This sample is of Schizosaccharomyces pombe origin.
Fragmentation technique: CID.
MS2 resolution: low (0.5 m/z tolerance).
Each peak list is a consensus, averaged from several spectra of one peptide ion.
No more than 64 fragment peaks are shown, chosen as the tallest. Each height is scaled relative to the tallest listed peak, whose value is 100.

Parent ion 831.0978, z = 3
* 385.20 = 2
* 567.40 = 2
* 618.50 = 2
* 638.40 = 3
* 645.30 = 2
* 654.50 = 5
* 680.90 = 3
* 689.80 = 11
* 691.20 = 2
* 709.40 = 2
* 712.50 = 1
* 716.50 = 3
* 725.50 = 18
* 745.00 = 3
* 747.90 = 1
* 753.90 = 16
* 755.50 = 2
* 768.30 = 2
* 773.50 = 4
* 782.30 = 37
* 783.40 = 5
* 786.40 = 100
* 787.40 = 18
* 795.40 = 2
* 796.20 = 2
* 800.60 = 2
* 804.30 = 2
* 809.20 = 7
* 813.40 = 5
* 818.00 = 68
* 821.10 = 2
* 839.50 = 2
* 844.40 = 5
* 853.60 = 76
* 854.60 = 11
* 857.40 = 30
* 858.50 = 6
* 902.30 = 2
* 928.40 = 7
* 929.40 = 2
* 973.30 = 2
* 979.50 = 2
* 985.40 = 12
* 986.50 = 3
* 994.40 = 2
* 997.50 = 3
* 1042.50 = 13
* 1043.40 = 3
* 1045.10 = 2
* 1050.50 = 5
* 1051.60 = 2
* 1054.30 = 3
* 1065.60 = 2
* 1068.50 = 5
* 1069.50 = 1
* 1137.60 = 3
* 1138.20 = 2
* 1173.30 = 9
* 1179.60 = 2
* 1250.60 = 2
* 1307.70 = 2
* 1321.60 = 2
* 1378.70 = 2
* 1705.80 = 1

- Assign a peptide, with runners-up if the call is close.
  LATVPTGGAASAAPAAAAGGAAPAAEEAAK 0.99

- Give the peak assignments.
  b4 (385.20), b16++ (654.50), b17-H2O++ (680.90), b17++ (689.80), b18-H2O++ (716.50), b18++ (725.50), b19-H2O++ (745.00), b19++ (753.90), b20-H2O++ (773.50), b20++ (782.30), y8 (786.40), y8 iso1 (787.40), b21++ (818.00), b22-H2O++ (844.40), b22++ (853.60), y9 (857.40), y9 iso1 (858.50), y10 (928.40), y10 iso1 (929.40), b12-H2O (979.50), y11 (985.40), y11 iso1 (986.50), b12 (997.50), y12 (1042.50), y12 iso1 (1043.40), y26-H2O++ (1045.10), b13-H2O (1050.50), b13-H2O iso1 (1051.60), b13 (1068.50), b13 iso1 (1069.50), b29++ (1173.30), b16 (1307.70), b17 (1378.70)